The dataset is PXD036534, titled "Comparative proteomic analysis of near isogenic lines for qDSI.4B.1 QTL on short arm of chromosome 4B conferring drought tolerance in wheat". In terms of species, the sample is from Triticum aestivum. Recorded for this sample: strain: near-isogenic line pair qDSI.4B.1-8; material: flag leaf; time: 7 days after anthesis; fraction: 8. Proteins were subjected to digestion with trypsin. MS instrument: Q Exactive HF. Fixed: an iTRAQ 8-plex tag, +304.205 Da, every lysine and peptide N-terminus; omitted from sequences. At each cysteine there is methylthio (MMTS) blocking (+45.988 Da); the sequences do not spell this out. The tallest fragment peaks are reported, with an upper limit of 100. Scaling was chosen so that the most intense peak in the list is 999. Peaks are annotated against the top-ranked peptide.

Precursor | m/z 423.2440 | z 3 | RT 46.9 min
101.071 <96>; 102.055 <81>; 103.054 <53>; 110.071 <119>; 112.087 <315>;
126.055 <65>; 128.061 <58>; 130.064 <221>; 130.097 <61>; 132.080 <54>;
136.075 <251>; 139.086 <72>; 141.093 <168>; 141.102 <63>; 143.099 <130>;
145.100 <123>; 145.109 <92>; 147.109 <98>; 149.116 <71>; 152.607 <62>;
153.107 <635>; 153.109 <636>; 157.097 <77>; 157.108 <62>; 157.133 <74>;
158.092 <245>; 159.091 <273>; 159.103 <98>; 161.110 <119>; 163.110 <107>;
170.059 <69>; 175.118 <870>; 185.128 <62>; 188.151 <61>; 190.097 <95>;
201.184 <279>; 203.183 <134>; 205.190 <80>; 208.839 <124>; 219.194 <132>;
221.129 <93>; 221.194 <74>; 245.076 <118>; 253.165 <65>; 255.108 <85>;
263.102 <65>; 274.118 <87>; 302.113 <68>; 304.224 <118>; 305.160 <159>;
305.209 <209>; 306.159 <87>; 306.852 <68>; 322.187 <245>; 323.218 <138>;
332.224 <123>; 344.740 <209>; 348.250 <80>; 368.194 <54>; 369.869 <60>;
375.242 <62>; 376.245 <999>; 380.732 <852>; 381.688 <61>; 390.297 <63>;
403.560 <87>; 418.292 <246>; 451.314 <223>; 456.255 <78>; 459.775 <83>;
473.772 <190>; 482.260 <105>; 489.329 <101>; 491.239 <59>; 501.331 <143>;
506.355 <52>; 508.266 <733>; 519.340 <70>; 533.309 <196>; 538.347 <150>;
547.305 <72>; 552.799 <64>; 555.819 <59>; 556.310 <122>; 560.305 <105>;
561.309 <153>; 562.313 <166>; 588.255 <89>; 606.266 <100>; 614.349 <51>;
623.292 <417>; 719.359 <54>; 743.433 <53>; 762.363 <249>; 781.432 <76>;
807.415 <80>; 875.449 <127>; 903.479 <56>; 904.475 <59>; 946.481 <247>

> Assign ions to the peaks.
112.087 (imm(R-NH3)), 157.108 (y1-H2O), 158.092 (y1-NH3), 159.091 (imm(W)), 175.118 (y1), 305.160 (y2-NH3), 305.209 (whole tag), 322.187 (y2), 323.218 (b3(2+)), 348.250 (a1), 376.245 (b1), 380.732 (b4(2+)), 381.688 (y5-NH3(2+)), 473.772 (b5(2+)), 489.329 (b2), 491.239 (y3-NH3), 508.266 (y3), 547.305 (b6(2+)), 606.266 (y4-NH3), 623.292 (y4), 743.433 (b4-NH3), 762.363 (y5-NH3), 875.449 (y6-NH3)

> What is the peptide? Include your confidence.
  AIRDWFR | 0.99

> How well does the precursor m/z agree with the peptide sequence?
Computed m/z 423.2453, giving -3.0 ppm error.

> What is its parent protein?
inorganic diphosphatase (CFC21_084689, A0A9R1L7T6), residues 229 to 235; number of other genes with the same peptide: 2.

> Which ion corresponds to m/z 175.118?
The annotation at m/z 175.118 is y1, which stands for the last residue (R), charge 1+.

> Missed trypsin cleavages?
The enzyme failed to cut after R3, giving a count of 1.